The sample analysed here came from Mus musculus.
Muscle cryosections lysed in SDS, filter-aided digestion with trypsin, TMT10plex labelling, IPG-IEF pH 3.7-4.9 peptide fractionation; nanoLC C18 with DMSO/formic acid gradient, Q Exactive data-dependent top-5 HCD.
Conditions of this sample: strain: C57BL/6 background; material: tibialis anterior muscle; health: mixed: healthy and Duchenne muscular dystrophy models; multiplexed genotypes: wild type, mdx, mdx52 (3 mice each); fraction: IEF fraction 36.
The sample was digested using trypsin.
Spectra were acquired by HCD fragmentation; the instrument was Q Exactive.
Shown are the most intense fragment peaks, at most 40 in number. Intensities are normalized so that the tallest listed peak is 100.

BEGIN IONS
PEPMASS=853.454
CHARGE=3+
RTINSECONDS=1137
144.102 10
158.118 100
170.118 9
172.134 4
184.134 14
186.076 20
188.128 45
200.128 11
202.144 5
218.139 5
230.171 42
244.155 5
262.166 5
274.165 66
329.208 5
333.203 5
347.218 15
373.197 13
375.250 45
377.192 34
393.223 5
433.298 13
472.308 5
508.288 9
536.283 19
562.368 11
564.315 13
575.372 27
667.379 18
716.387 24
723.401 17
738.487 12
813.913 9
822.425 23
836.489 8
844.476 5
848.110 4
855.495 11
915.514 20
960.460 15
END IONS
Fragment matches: 433.298 [y2+]; 575.372 [y4+]; 844.476 [y7+]; 915.514 [y8+]; 716.387 [b4+]; 960.460 [b6+]; 822.425 [b10++]; 244.155 [y3-NH3++]; 813.913 [b10-NH3++]; 230.171 [intact tag]
Best hit: [+229.1629]-QRSDEDNK[+229.1629]PDAGPDAAGK[+229.1629] (probable, 90%)
Calculated mass: 2557.3341 Da | Cleavages seen: 6 of 17 | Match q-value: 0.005 | Protein: A-kinase anchor protein 12 (Akap12, Q9WTQ5) | Position in protein: 1467-1484 | Protein's organism: Mus musculus